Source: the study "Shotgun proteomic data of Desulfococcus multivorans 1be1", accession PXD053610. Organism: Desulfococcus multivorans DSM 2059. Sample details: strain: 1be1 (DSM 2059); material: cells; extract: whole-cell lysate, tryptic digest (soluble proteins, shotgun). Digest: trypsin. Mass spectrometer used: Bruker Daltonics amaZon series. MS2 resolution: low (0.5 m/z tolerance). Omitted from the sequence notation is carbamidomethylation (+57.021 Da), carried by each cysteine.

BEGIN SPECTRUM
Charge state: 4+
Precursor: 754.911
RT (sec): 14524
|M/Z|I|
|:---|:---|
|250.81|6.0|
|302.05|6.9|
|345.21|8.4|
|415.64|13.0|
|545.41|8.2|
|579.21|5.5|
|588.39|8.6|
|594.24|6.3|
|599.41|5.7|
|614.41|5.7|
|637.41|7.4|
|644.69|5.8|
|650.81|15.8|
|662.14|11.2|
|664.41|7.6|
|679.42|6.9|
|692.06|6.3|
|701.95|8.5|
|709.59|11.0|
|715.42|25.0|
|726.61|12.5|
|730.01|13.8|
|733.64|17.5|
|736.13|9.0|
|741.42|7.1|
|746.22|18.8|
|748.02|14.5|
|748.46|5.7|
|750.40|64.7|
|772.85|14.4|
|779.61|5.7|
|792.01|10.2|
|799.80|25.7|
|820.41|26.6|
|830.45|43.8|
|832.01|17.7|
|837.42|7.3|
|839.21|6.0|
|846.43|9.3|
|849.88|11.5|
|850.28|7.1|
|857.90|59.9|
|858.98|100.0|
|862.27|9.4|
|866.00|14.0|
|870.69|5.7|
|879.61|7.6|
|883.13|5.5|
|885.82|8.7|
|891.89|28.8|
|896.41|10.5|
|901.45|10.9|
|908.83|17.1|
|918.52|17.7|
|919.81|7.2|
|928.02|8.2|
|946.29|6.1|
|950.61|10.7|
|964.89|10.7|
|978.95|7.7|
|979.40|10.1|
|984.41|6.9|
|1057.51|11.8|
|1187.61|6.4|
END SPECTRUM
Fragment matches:
* 345.21 = y3 +VAR
* 715.42 = y6 +RLT
* 830.45 = y7 +D
* 415.64 = y7^2+
* 588.39 = y10^2+ +SEE
* 858.98 = y15^2+
* 662.14 = b5
* 1187.61 = b10
* 594.24 = b10^2+
* 650.81 = b11^2+ +L
* 679.42 = b12^2+ +G
* 736.13 = b13^2+ +I
* 964.89 = b17^2+
* 820.41 = b21^3+
* 857.90 = b22^3+ +L
* 1057.51 = b9-NH3
* 750.40 = precursor-H2O^4+
Hits: {"YKELQDIIAILGIEELSEEDRLTVAR": "99%"}
PTMs: none; Calculated monoisotopic mass: 3015.6128 Da; Intensity explained: 47%; Backbone bonds with an ion: 12 of 25; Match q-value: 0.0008; Protein: ATP synthase subunit beta (atpD, S7TQ28); Protein's organism: Desulfococcus multivorans